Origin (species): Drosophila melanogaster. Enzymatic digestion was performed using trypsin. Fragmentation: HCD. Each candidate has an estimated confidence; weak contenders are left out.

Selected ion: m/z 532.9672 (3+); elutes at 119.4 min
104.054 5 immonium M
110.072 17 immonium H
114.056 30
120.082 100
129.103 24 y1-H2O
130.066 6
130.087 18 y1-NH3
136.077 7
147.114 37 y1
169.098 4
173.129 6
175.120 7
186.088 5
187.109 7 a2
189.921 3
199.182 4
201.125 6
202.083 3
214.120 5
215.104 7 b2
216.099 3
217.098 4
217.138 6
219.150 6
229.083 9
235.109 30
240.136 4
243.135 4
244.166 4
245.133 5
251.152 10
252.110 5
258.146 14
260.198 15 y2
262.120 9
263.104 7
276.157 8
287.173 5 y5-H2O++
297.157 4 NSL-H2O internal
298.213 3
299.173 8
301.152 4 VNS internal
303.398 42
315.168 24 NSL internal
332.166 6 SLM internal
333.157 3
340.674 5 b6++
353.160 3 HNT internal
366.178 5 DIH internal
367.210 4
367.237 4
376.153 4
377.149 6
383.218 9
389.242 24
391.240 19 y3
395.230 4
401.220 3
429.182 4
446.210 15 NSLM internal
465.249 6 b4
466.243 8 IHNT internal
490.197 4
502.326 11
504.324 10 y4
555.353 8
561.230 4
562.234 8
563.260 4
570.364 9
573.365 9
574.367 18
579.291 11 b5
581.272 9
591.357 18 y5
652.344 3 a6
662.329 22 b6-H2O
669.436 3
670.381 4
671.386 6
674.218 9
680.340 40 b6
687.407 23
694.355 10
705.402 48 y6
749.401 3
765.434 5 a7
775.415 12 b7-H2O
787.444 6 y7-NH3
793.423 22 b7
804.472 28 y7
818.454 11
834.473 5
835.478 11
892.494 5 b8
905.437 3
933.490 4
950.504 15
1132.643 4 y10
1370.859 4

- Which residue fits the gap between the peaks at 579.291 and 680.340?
  Difference 101.049, in line with threonine (T) (residue mass 101.048).

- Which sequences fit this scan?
  VDIHNTLVNSLMIK (99%)

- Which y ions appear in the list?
  y1, y2, y3, y4, y5, y6, y7 and y10.

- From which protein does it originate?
  Short/branched chain specific acyl-CoA dehydrogenase, mitochondrial (CG3902, Q95U46), residues 119 to 132 (not unique: other genes encoding it, 1).

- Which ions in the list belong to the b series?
  b2, b4, b5, b6, b7 and b8.

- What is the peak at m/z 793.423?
  Assignment for m/z 793.423: b7, i.e. the first 7 residues (VDIHNTL), charge 1+.